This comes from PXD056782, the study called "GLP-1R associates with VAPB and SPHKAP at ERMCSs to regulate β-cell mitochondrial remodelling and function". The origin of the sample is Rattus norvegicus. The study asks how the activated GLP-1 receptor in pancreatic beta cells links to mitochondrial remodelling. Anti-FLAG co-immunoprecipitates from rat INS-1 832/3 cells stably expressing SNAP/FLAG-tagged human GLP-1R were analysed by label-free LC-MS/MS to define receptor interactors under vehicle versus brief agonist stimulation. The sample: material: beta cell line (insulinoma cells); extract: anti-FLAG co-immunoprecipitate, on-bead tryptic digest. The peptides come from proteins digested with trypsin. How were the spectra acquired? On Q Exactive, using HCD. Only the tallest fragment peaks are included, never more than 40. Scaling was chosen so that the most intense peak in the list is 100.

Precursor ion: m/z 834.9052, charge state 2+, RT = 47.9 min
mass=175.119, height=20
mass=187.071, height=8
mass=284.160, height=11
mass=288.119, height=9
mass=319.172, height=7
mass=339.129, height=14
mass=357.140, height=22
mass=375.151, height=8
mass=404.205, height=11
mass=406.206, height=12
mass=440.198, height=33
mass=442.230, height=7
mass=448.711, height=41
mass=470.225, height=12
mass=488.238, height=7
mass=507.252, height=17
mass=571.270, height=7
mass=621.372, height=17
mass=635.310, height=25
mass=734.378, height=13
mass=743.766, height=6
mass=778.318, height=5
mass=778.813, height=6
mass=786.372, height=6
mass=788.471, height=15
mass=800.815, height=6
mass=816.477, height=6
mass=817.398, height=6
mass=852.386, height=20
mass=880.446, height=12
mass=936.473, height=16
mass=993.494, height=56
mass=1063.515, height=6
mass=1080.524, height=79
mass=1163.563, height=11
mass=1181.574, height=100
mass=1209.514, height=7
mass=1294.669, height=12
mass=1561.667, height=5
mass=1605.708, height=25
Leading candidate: ADTSLTSGTTVQTSSGR
Estimated confidence: 99%
Runners-up: none found
PTMs: none
Source protein: Synaptopodin-2 (Synpo2, D4A702)
Observed mass: 1667.796 Da
Stretches of unproven order: A1-D2, S15-G16
Peak assignments: 175.119 y1+, 319.172 y3+, 406.206 y4+, 507.252 y5+, 635.310 y6+, 734.378 y7+, 936.473 y9+, 993.494 y10+, 1080.524 y11+, 1181.574 y12+, 1294.669 y13+, 187.071 b2+, 288.119 b3+, 375.151 b4+, 488.238 b5+, 1163.563 y12-H2O+, 357.140 b4-H2O+, 470.225 b5-H2O+, 571.270 b6-H2O+